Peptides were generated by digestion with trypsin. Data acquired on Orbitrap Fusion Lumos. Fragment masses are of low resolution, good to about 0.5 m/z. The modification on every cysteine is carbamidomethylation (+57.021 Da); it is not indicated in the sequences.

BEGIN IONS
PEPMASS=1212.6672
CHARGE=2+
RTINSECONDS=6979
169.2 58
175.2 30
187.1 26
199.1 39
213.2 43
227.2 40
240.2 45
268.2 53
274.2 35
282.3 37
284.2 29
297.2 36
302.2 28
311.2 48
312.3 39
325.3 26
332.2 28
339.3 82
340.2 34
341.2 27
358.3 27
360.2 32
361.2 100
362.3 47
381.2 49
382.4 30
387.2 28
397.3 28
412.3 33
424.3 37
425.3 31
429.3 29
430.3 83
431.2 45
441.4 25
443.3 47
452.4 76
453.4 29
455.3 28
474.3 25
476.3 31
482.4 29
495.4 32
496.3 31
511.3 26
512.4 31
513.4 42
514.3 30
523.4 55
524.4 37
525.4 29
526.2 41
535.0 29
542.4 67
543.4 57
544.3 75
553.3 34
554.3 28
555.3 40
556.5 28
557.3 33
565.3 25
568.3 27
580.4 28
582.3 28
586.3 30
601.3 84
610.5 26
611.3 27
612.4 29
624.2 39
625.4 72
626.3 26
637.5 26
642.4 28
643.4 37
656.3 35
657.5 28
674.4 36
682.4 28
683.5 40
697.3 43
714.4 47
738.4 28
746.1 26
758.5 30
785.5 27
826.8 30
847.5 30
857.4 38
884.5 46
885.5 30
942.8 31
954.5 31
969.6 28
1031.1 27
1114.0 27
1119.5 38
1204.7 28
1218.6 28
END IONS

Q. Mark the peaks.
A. 175.2 y(1) +R; 361.2 y(2) +W; 476.3 y(3) +D; 847.5 y(7); 169.2 b(2) +AP; 240.2 b(3) +A; 339.3 b(4) +V; 452.4 b(5) +L; 523.4 b(6) +A; 453.4 b(5) 13C

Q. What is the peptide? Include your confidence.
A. APAVLATGVGSIAVVSAITQAADWR
Confidence in the match: highly likely
Close rivals: APAVIATGVGSIAVVSAITQAADWR - less likely
The sequence fits with Ile and with Leu.

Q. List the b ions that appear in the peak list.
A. b2, b3, b4, b5 and b6.

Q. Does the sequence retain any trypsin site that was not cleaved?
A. None.